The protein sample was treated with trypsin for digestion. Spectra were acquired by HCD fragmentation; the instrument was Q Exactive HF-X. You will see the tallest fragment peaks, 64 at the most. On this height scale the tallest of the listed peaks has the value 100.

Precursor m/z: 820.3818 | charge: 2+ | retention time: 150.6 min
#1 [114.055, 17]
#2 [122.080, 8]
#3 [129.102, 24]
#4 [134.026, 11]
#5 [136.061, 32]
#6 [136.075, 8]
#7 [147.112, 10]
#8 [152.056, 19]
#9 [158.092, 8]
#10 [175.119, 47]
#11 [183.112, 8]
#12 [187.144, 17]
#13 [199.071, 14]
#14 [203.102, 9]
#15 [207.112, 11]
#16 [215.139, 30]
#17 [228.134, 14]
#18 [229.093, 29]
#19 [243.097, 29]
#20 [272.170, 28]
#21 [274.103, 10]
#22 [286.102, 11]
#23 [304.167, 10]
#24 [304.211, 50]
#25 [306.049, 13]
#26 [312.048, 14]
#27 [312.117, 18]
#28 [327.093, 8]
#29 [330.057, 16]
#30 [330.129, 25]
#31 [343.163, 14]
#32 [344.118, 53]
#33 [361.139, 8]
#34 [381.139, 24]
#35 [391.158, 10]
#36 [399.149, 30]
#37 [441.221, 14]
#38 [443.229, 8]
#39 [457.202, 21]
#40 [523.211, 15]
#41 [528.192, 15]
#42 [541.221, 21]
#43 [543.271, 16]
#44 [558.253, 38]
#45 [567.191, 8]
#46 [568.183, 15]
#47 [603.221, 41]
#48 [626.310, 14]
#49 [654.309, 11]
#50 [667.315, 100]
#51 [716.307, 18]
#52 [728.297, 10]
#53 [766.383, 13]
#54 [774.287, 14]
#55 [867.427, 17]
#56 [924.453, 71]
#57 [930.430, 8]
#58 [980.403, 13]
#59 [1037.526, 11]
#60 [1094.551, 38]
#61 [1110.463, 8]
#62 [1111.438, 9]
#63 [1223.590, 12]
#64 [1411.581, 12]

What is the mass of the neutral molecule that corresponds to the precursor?
1638.749 Da. Working: subtract the proton mass 1.00728 from the m/z, then multiply by 2.

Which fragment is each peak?
175.119: y1 | 441.221: y3 | 667.315: y5 | 766.383: y6 | 867.427: y7 | 924.453: y8 | 1037.526: y9 | 1094.551: y10 | 1223.590: y11 | 114.055: b1 | 243.097: b2 | 330.129: b3 | 603.221: b6 | 716.307: b7 | 158.092: y1-NH3 | 312.117: b3-H2O | 399.149: b4-H2O | 528.192: b5-H2O | 228.134: int. GLG | 274.103: int. SEG

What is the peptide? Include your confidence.
(+42.01)-AESSEGLGTVPEHER
Confidence in the match: high
Also possible: -

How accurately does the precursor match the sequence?
theoretical_mz=820.3815; error=+0.3 ppm.